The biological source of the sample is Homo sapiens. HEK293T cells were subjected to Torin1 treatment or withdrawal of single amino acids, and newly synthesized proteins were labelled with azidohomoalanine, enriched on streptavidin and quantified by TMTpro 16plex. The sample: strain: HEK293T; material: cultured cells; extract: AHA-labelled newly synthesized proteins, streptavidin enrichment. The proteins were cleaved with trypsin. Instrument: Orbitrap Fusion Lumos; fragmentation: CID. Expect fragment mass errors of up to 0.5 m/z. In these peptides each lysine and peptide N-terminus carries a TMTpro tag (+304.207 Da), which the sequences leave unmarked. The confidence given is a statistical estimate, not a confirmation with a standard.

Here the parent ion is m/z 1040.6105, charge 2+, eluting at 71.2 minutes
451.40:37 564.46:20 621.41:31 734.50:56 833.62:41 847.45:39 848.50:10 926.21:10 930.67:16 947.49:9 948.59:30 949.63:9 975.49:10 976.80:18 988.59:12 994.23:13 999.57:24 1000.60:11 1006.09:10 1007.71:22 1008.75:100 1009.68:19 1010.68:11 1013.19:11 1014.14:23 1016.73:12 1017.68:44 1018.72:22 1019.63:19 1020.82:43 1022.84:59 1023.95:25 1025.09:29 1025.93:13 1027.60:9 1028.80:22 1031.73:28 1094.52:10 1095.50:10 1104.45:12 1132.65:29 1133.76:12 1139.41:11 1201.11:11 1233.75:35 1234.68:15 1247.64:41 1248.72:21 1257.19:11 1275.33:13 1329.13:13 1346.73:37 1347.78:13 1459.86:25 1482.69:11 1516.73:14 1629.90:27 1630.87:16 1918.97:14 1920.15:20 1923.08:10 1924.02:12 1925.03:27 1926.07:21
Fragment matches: [(451.40, "y1+"), (564.46, "y2+"), (734.50, "y4+"), (833.62, "y5+"), (948.59, "y6+"), (1233.75, "y9+"), (1459.86, "y11+"), (621.41, "b3+"), (847.45, "b5+"), (1247.64, "b9+"), (1516.73, "b12+"), (1629.90, "b13+"), (930.67, "y6-H2O+ or b6-H2O+"), (1132.65, "y8+ or b8+"), (1346.73, "y10+ or b10+"), (1031.73, "p-H2O++"), (848.50, "b5+ M+1"), (949.63, "y6+ M+1"), (1234.68, "y9+ M+1"), (1248.72, "b9+ M+1"), (1630.87, "b13+ M+1")]
Possible sequences:
  NSDLLTSPDVGLLK - high, 99%
Elemental formula: C80[13C]14H160N18[15N]4O29 | Cleavages seen: 7 of 13 | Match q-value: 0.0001 | Order not fixed by the main ion series: N1-D3, T6-P8, G11-L12